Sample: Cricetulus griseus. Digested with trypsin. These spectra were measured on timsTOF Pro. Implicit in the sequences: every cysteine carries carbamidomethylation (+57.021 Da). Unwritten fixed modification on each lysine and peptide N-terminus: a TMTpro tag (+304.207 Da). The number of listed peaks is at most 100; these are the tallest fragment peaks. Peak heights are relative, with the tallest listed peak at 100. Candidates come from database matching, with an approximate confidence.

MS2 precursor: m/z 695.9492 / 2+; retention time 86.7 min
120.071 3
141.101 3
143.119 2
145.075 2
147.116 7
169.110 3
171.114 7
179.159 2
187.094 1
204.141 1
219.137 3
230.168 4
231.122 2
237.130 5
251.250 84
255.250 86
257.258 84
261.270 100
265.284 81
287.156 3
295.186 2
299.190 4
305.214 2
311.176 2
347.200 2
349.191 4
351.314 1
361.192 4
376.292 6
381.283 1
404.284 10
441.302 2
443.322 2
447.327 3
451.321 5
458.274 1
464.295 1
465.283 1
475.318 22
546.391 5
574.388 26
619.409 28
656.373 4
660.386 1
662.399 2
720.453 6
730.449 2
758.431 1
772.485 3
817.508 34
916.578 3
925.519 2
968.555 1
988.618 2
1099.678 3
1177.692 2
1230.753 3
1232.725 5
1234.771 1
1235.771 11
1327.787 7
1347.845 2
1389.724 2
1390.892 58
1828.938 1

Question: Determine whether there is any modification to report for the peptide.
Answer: None to report.

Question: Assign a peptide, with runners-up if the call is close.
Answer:
1. VAVPTPAK (confident)

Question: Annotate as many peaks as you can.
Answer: y1 = 451.321, y3 = 619.409, y4 = 720.453, y5 = 817.508, y6 = 916.578, b1 = 404.284, b2 = 475.318, b3 = 574.388, b5 = 772.485, a1 = 376.292, a2 = 447.327, a3 = 546.391, parent = 1390.892, cleaved tag = 305.214